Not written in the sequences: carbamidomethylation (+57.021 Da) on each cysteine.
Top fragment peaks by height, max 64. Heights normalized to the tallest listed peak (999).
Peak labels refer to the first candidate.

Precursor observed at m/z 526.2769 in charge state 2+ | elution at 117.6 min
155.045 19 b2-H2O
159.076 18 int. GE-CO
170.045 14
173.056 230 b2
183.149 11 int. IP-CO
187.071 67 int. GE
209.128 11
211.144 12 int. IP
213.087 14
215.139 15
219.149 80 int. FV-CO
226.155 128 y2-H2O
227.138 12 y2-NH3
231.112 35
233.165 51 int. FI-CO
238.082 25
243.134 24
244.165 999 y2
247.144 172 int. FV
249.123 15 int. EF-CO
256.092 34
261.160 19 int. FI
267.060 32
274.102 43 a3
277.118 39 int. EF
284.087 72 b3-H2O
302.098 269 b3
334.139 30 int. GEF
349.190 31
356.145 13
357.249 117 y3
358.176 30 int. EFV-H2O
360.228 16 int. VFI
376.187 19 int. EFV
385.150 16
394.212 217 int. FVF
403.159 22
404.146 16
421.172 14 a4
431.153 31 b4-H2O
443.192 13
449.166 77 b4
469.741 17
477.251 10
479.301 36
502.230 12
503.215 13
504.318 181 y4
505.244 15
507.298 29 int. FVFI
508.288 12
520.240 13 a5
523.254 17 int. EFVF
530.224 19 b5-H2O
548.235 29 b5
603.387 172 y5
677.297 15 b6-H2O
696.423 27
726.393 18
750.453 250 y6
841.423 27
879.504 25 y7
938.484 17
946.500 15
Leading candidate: DGEFVFIPK - 99%
Mods: none
Error: +0.6 ppm
Cleavages seen: 6 of 8
Protein: Chaperone protein ClpB (clpB, O67588)
Position in protein: 978-986
Protein's organism: Aquifex aeolicus
Measured neutral mass: 1050.539 Da
Order not shown by the fragments: D1-G2, P8-K9

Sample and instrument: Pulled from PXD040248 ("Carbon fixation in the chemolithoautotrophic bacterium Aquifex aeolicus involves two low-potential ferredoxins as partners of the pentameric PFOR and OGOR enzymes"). The sample analysed here came from Aquifex aeolicus. The peptides result from digestion with trypsin. Instrument: Q Exactive, HCD.